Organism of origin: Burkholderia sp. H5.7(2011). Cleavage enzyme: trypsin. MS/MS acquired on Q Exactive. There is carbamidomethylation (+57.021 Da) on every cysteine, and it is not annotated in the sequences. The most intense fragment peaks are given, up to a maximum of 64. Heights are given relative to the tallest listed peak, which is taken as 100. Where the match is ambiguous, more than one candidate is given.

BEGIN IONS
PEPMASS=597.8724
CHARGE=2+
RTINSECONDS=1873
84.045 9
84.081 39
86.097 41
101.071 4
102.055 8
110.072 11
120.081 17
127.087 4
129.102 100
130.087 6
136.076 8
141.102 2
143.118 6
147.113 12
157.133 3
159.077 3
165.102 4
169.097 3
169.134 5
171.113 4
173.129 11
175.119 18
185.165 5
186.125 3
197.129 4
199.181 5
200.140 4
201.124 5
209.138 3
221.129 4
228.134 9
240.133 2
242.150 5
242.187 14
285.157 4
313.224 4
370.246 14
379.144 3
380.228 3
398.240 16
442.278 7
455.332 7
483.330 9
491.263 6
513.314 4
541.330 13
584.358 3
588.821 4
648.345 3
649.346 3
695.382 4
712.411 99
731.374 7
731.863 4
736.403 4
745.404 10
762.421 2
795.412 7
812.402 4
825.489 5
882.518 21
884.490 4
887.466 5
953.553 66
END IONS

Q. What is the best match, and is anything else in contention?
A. LKAGLPAALANR 0.99

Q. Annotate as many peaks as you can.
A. [(84.081, "Imm-K-NH3"), (86.097, "Imm-L/I"), (141.102, "int(PA-CO)"), (143.118, "int(GL-CO)"), (169.097, "int(PA)"), (171.113, "int(GL)"), (175.119, "y1"), (200.140, "int(KA)"), (240.133, "int(PAA)"), (242.150, "int(AGL)"), (242.187, "b2"), (313.224, "b3"), (370.246, "b4"), (455.332, "a5"), (483.330, "b5"), (541.330, "y11++"), (695.382, "y7-NH3"), (712.411, "y7"), (825.489, "y8"), (882.518, "y9"), (953.553, "y10")]

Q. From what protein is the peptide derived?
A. Arginine biosynthesis bifunctional protein ArgJ (argJ, A0A8I1AMP2, Burkholderia cepacia), residues 135 to 146 (shared; other genes: 1).

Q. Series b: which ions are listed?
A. b2, b3, b4 and b5.

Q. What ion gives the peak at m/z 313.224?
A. The peak at m/z 313.224 is the ion b3, which here means the first 3 residues (LKA), charge 1+.

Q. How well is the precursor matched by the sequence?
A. That is an error of +4.9 ppm, since the calculated m/z is 597.8695.